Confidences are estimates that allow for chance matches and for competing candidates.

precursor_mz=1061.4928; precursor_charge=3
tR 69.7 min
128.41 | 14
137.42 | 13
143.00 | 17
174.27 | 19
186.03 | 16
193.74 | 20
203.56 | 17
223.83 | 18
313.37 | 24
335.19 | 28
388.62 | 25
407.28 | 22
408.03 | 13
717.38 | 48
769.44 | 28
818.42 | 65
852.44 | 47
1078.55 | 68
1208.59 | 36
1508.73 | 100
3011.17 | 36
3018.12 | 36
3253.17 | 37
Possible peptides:
1) GIPGGQMANTEEVENFPGFEM(ox)ITGPDLSTK: 60%
Neutral mass: 3181.457 Da
Labelled peaks:
y14 1508.73
y10 1078.55
y8 818.42
y7 717.38
y3 335.19

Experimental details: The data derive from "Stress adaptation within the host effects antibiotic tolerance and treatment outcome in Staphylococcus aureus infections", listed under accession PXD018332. Sample: Staphylococcus aureus. Insoluble protein fraction digested with trypsin by microwave-assisted digestion (60°C, 30 min), dried, dissolved in 0.1% formic acid; nanoAcquity UPLC coupled to Q Exactive, HCD fragmentation. Experimental condition: extract: insoluble protein fraction, trypsin digest. Proteolysis was carried out with trypsin. Instrument: Q Exactive.